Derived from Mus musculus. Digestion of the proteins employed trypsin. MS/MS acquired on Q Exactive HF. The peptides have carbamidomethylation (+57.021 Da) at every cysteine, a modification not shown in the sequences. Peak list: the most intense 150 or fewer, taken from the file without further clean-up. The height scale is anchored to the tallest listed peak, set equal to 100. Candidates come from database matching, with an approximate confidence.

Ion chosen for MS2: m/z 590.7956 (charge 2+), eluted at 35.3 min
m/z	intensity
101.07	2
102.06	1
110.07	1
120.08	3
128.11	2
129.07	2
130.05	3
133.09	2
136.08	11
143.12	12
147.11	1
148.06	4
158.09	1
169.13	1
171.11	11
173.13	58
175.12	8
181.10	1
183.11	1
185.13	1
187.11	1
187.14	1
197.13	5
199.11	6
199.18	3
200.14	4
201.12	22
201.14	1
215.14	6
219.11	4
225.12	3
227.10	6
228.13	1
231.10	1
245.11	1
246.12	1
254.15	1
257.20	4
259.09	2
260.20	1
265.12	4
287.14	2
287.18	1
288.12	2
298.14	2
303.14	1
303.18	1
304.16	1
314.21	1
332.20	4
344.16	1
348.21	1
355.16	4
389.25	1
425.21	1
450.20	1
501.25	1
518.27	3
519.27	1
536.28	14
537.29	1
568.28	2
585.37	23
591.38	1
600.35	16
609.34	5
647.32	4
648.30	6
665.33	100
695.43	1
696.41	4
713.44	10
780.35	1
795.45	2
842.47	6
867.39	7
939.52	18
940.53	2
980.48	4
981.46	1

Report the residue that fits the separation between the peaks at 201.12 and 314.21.
Peak-to-peak difference 113.09; matches leucine or isoleucine (L/I), residue mass 113.08.

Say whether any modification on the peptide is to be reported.
No reportable modification.

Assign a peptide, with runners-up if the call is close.
1. SLLSDPTYRE 0.99

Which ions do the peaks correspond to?
148.06 y1, 304.16 y2, 568.28 y4, 665.33 y5, 780.35 y6, 867.39 y7, 980.48 y8, 201.12 b2, 314.21 b3, 130.05 y1-H2O, 287.14 y2-NH3, 450.20 y3-NH3, 647.32 y5-H2O, 648.30 y5-NH3, 183.11 b2-H2O, 173.13 a2, 171.11 internal PT-CO, 181.10 internal PT-H2O, 199.11 internal PT, 265.12 internal TY, 518.27 internal PTYR, 102.06 E immonium, 136.08 Y immonium